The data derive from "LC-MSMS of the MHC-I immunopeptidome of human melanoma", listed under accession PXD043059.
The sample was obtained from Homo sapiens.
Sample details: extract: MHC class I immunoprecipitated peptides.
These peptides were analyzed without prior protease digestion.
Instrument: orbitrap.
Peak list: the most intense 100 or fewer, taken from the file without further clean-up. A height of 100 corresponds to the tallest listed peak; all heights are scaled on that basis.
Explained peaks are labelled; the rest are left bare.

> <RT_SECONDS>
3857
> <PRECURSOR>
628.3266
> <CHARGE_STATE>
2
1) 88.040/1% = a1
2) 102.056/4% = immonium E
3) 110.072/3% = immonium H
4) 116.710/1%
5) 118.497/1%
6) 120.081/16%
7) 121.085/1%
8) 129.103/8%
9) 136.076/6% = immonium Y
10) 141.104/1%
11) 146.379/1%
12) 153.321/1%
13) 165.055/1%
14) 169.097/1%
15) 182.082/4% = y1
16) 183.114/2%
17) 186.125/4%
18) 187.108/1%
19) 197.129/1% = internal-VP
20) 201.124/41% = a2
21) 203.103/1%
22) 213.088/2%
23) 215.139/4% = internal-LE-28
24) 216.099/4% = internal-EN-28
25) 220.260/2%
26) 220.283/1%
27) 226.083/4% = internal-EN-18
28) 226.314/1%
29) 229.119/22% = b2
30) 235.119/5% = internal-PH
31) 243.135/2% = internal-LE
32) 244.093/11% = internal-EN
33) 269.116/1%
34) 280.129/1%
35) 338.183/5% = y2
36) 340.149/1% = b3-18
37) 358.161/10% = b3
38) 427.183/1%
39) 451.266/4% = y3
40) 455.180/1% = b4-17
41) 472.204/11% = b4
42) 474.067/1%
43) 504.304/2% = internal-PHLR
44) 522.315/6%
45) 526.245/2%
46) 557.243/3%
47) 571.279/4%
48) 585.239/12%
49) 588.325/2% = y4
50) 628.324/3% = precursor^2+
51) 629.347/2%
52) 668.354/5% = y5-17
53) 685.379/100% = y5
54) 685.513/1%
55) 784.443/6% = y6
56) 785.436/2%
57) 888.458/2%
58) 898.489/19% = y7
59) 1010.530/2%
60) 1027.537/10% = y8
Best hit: DLENVPHLRY
Posterior probability: 99%
Other contenders: nothing close
PTMs: none; Formula: C56H86N16O17; Monoisotopic mass: 1254.6357 Da; Precursor error: +2.4 ppm; Backbone bonds with an ion: 8 of 9; Species: Homo sapiens; Observed mass: 1254.639 Da; Residues the ladder does not order: D1-L2